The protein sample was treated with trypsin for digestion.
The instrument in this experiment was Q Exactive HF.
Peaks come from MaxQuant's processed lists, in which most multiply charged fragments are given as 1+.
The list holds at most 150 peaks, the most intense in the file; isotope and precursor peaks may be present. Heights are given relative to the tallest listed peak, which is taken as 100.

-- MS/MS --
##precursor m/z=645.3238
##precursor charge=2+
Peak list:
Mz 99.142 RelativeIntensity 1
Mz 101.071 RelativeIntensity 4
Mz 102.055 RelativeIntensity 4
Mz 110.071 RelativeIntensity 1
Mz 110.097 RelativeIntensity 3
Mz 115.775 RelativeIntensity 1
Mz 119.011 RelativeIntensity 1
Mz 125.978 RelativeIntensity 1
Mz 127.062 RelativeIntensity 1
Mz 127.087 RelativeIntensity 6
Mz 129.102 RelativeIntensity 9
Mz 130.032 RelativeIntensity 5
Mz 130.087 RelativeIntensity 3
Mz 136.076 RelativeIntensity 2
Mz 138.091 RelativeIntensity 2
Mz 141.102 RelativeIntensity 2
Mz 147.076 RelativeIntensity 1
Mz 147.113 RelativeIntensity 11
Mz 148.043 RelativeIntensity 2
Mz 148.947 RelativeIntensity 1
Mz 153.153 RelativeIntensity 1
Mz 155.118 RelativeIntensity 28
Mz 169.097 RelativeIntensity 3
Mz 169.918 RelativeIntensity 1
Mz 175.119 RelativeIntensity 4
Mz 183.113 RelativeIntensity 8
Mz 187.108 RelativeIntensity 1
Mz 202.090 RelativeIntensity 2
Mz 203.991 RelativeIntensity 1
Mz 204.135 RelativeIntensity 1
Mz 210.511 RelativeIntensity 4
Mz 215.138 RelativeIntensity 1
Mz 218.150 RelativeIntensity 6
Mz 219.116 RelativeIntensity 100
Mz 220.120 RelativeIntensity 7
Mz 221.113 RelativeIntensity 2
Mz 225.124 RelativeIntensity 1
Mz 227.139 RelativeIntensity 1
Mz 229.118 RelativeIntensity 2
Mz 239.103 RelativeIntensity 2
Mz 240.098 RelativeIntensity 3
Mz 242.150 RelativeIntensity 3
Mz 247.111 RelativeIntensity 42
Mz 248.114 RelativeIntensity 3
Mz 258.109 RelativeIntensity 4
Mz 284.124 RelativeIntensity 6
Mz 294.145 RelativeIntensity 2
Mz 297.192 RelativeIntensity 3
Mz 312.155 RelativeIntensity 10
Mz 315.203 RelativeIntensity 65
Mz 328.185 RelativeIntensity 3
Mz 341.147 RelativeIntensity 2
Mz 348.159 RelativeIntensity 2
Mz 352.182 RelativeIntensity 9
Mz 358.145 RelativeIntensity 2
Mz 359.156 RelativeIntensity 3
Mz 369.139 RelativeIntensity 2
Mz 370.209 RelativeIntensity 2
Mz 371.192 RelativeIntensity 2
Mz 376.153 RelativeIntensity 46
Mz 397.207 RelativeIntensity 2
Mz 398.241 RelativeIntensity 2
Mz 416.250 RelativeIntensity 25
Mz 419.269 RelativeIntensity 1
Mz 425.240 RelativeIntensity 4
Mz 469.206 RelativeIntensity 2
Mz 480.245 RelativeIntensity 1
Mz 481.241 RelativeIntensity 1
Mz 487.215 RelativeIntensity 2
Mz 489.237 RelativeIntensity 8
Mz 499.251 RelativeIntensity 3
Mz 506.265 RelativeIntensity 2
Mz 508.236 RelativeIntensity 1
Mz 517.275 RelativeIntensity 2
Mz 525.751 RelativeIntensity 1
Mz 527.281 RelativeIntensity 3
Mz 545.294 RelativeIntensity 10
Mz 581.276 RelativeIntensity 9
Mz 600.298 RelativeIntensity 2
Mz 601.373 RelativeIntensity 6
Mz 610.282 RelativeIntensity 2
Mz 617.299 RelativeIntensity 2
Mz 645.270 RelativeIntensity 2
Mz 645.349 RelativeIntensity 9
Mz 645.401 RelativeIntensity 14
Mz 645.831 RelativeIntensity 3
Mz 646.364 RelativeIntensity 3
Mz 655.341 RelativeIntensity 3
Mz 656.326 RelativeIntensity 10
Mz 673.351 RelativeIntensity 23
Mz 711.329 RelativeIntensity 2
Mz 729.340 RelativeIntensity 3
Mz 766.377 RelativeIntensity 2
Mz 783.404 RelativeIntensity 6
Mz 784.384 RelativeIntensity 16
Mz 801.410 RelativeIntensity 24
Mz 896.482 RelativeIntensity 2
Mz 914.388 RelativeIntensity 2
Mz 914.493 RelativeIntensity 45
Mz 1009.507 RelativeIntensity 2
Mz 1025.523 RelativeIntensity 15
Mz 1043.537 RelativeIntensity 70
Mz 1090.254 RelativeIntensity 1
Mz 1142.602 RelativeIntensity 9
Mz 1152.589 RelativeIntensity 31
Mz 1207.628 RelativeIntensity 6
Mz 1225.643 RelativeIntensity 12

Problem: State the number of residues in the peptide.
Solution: It has 11 residues.

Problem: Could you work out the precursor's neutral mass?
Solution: 1288.633 Da [(m/z − 1.00728) × 2].

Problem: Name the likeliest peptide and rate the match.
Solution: {"M(ox)VELQQETPAK": "near certain, 99%"}

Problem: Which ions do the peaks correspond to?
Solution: imm. Q = 101.071, imm. E = 102.055, y1-H2O = 129.102, y1-NH3 = 130.087, internal PA-CO = 141.102, y1 = 147.113, internal PA = 169.097, b2-CH4SO = 183.113, y2 = 218.150, a2 = 219.116, a2 iso1 = 220.120, internal VE = 229.118, internal QE-H2O = 240.098, internal LQ = 242.150, b2 = 247.111, b2 iso1 = 248.114, internal QE = 258.109, y3-H2O = 297.192, b3-CH4SO = 312.155, y3 = 315.203, internal QET-H2O = 341.147, a3 = 348.159, b3-H2O = 358.145, internal QET = 359.156, internal LQQ = 370.209, internal ELQ = 371.192, b3 = 376.153, y4-H2O = 398.241, y4 = 416.250, b4-CH4SO = 425.240, internal QQET = 487.215, b4 = 489.237, internal ELQQ = 499.251, y5-H2O = 527.281, y5 = 545.294, b5 = 617.299, y6-H2O = 655.341, y6-NH3 = 656.326, y6 = 673.351, y7-H2O = 783.404, y7-NH3 = 784.384, y7 = 801.410, y8-H2O = 896.482, y8 = 914.493, y9-H2O = 1025.523, y9 = 1043.537, y10 = 1142.602